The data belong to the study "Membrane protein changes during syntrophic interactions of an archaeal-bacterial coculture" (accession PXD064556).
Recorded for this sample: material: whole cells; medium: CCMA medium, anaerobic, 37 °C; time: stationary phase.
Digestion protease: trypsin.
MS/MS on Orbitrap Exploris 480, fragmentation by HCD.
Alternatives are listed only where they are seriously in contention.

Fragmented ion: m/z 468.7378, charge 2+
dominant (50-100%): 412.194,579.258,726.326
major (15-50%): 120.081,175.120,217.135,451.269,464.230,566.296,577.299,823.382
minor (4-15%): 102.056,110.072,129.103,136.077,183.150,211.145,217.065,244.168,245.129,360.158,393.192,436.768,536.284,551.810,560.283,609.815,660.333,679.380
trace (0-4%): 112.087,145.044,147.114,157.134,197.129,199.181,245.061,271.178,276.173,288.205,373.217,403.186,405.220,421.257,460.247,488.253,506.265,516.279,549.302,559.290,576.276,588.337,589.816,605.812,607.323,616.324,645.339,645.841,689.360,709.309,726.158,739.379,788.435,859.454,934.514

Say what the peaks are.
175.120	y1 +R
393.192	y3 +SM
464.230	y4 +A
579.258	y5 +D
726.326	y6 +F
823.382	y7 +P
412.194	y7++
211.145	b2 +LP
403.186	y7-H2O++
183.150	a2
217.135	internal-PF-CO
245.129	internal-PF
360.158	internal-PFD
112.087	immonium R-NH3
120.081	immonium F

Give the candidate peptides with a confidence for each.
LPFDASMR (secure, 99%)

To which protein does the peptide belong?
DUF748 domain-containing protein (DVU_0961, Q72DG8, Nitratidesulfovibrio vulgaris), residues 731 to 738.

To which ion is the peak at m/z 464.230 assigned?
The ion at m/z 464.230 is y4, corresponding to the last 4 residues (ASMR), charge 1+.

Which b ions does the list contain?
b2.